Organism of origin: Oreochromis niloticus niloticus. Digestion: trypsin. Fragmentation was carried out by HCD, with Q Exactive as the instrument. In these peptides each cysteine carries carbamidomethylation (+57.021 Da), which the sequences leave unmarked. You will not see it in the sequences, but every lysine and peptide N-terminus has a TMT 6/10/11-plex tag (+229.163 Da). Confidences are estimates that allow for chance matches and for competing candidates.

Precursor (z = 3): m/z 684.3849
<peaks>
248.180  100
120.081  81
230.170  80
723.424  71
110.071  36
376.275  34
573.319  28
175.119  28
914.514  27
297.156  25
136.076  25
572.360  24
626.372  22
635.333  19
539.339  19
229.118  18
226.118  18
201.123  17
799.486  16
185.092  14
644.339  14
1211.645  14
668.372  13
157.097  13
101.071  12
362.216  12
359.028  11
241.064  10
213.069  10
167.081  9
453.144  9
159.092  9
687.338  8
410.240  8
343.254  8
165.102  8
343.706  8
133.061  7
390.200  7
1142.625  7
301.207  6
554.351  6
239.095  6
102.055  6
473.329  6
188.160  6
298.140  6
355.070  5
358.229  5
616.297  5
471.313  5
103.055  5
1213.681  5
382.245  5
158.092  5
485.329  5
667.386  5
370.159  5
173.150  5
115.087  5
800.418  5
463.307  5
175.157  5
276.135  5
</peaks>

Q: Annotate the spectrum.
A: imm Q (101.071) | imm Y (136.076) | cleaved tag (230.170) | b1 (358.229) | y4 2+ (362.216) | y1 (376.275) | y2 (539.339) | b3 (573.319) | y3 (626.372) | y4 (723.424) | b5 (799.486) | b6 (914.514) | b8 (1142.625) | b9-H2O (1211.645)

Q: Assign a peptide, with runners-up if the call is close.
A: QSQLIDLDSVPSYK, 0.99

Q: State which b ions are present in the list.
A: b1, b3, b5, b6 and b8.

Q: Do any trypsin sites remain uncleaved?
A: There are none.